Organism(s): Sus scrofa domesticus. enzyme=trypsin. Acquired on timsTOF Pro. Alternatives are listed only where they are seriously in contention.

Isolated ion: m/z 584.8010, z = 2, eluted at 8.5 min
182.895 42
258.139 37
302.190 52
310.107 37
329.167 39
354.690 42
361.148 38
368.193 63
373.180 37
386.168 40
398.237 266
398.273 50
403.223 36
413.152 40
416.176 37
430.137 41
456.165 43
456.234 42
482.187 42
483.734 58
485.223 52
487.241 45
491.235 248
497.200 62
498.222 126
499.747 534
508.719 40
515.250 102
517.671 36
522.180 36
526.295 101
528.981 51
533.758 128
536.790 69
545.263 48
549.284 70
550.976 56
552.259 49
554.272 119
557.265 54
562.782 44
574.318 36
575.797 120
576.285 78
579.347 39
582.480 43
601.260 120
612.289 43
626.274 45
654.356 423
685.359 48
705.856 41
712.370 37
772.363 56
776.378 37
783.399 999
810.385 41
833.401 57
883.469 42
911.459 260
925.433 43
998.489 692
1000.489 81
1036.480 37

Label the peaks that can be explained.
398.237 -> y4, 526.295 -> y5, 654.356 -> y6, 783.399 -> y7, 911.459 -> y8, 456.234 -> y8²⁺, 998.489 -> y9, 499.747 -> y9²⁺, 549.284 -> y10²⁺, 515.250 -> b5, 925.433 -> b9, 491.235 -> y9-NH3²⁺, 368.193 -> b4-H2O, 498.222 -> b5-NH3, 626.274 -> b6-NH3, 575.797 -> parent-H2O²⁺, 576.285 -> parent-NH3²⁺, 386.168 -> internal QEQ

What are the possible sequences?
1. AVSQEQQPGPK 0.99

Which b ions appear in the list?
b5 and b9.